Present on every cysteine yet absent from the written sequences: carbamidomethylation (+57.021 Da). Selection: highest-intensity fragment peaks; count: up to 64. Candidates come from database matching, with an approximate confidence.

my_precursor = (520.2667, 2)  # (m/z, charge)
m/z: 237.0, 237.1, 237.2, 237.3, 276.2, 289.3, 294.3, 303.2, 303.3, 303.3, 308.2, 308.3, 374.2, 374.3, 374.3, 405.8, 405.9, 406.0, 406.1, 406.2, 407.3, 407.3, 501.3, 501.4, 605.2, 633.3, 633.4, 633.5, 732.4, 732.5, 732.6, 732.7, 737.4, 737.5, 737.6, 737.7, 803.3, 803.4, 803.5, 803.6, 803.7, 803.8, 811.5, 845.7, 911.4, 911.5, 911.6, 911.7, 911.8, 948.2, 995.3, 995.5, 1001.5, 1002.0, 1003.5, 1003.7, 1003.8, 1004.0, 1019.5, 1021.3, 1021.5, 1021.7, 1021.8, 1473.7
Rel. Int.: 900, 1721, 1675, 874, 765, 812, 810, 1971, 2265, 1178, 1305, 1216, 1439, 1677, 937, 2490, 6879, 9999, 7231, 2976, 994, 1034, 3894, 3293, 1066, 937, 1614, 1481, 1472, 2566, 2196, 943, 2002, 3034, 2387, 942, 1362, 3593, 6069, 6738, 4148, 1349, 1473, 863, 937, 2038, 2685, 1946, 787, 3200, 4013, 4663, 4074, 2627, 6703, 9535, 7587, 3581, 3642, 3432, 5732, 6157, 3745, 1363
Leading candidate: VHAVTNDQR
Conf.: 55%
Assigned peaks:
ion	m/z
y(2)	303.3
y(5)	633.4
y(6)	732.5
y(7)	803.6
b(2)	237.1
b(3)	308.2
b(7)	737.5

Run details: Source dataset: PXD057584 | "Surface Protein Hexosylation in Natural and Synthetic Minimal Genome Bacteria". Species in the dataset: Mycoplasmoides genitalium G37 and Mycoplasma mycoides subsp. capri str. GM12. The study tests whether the surface protein hexosylation system, which uses hexoses cleaved from exogenous oligosaccharides, is conserved in minimal-genome mycoplasmas, including the synthetic minimal bacterium JCVI-Syn3A. Membrane-enriched proteins were digested and analysed by LC-MS/MS to find hexosylated peptides and sites. Protein cleavage by trypsin. Recorded on LTQ Orbitrap Velos Pro. Fragment tolerance: 0.5 m/z.